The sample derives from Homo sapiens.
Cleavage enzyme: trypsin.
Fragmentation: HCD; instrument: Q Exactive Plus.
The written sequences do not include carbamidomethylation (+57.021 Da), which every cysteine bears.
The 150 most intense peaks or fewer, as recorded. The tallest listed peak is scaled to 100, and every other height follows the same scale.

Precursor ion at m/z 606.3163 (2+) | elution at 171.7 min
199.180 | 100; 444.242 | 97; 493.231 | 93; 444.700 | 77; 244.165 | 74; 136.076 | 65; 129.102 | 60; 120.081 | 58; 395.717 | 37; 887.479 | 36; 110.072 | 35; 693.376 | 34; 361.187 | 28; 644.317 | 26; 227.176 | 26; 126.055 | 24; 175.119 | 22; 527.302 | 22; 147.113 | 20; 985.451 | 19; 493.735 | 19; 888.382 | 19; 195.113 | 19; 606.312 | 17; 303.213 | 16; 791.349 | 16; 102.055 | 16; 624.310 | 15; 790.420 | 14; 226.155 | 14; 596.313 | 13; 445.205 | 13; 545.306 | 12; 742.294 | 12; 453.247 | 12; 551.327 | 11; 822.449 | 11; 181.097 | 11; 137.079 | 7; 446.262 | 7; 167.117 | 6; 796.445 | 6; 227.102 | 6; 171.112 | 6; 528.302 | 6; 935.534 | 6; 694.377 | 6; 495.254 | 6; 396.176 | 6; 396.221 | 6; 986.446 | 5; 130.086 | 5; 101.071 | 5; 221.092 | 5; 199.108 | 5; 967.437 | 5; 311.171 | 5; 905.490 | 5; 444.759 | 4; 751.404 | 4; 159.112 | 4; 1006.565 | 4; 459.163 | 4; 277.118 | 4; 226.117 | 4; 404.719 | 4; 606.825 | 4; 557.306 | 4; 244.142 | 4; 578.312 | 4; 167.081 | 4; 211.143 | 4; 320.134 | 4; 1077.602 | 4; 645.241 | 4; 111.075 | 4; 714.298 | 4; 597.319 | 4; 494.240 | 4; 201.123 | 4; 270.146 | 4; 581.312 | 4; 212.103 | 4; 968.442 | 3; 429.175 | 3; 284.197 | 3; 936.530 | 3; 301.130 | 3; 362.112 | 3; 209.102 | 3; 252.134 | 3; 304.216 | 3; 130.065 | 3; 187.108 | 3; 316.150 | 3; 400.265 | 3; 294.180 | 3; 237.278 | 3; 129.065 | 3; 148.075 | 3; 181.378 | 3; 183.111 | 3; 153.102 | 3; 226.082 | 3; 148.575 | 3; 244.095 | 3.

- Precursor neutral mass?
  1210.618 Da; that is (m/z − 1.00728) times 2.

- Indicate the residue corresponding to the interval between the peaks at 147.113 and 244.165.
  gap=97.052; residue=proline (P); residue mass=97.053

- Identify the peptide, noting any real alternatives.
  ILPPPS[+79.9663]PWPK
Probability correct: 99%

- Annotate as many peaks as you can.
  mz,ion
199.180,a2
444.242,y8-H3PO4²⁺
493.231,y8²⁺
444.700,y7²⁺
244.165,y2
129.102,y1-H2O
395.717,y7-H3PO4²⁺
887.479,y8-H3PO4
693.376,y6-H3PO4
227.176,b2
527.302,y4
147.113,y1
985.451,y8
493.735,y8²⁺ M+1
195.113,PP internal
606.312,precursor²⁺
791.349,y6
790.420,y7-H3PO4
226.155,y2-H2O
596.313,y5-H3PO4
445.205,y7²⁺ M+1
742.294,PPPS[+79.9663]PW internal
167.117,PP-CO internal
528.302,y4 M+1
694.377,y6-H3PO4 M+1
396.176,y6²⁺
396.221,y7-H3PO4²⁺ M+1
986.446,y8 M+1
130.086,y1-NH3
967.437,y8-H2O
459.163,PPPS[+79.9663] internal
211.143,LP internal
645.241,PPS[+79.9663]PW internal
597.319,y5-H3PO4 M+1
494.240,y8²⁺ M+2
968.442,y8-H2O M+1
362.112,PPS[+79.9663] internal

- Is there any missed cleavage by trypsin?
  No missed sites.

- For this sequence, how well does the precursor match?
  Calculation gives m/z 606.3149, hence an error of +2.4 ppm.

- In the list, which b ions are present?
  b2.